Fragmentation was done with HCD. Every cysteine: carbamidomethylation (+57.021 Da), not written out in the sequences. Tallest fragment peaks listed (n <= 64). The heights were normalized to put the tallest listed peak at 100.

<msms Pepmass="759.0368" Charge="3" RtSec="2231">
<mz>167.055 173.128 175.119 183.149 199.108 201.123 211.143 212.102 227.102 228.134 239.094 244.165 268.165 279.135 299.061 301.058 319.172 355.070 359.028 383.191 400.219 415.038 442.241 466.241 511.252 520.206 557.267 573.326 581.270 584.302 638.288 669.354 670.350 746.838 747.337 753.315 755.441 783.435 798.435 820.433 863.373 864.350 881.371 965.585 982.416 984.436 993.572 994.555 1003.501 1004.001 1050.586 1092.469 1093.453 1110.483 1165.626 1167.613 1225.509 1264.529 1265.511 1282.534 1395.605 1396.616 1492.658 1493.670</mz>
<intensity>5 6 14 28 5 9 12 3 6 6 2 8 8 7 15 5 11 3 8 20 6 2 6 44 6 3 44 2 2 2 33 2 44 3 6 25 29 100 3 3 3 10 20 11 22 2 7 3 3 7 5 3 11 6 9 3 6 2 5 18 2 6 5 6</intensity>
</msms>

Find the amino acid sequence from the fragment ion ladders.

The precursor at m/z 759.0368, charge 3+, has a neutral mass of 2274.089 Da.

From a start of water plus a proton (19.018), the y ions read from the C-terminal end:
y1 175.119: +156.101 = R
y3 319.172: +144.053 = a gap (could be G + S, in either order)
y4 466.241: +147.069 = F
y5 581.270: +115.029 = D
y6 638.288: +57.018 = G
y7 753.315: +115.027 = D
y8 881.371: +128.056 = Q
y9 982.416: +101.045 = T
y10 1110.483: +128.067 = Q
y11 1225.509: +115.026 = D
y12 1282.534: +57.025 = G
y13 1395.605: +113.071 = L/I
y14 1492.658: +97.053 = P
From: last y ion; to: whole peptide (MH+); difference: 782.44 = an unread stretch

b ions: N-terminus first, starting mass one proton (1.007):
b? 442.241: +441.234 = an unread stretch
b? 557.267: +115.026 = D
b? 670.350: +113.083 = L/I
b? 783.435: +113.085 = L/I
b? 993.572: +210.137 = a gap (could be L/I + P, in either order)
b? 1050.586: +57.014 = G
b? 1165.626: +115.040 = D

Putting the steps together: <441.234>DLLPLGDQTQDGDF<144.053>R. This is not a full sequence. Read L as L or I.

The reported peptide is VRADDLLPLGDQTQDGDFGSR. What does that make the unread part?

441.234 Da is VRAD, whose residues add up to 441.234.
144.053 Da is GS, whose residues add up to 144.053.
Whole peptide: calculated 2274.088 Da, measured 2274.089.

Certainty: near certain, 99%
Peak identities:
m/z 783.435: b_7
m/z 670.350: b_6
m/z 466.241: y_4
m/z 557.267: b_5
m/z 638.288: y_6
m/z 755.441: a_7
m/z 183.149: int LP-28
m/z 753.315: y_7
m/z 982.416: y_9
m/z 383.191: int PLGD
m/z 881.371: y_8
m/z 1282.534: y_12
m/z 175.119: y_1
m/z 211.143: int LP
m/z 319.172: y_3
m/z 1093.453: y_10-17
m/z 864.350: y_8-17
m/z 1165.626: b_11
m/z 268.165: int PLG
m/z 993.572: b_9
m/z 279.135: b_5^2
m/z 442.241: b_4
m/z 1493.670: y_14+i
m/z 1110.483: y_10
m/z 511.252: int PLGDQ
m/z 1225.509: y_11
m/z 1492.658: y_14
m/z 1050.586: b_10
m/z 1265.511: y_12-17
m/z 1092.469: y_10-18
m/z 863.373: y_8-18
m/z 746.838: y_14^2
m/z 1395.605: y_13
m/z 1264.529: y_12-18
m/z 581.270: y_5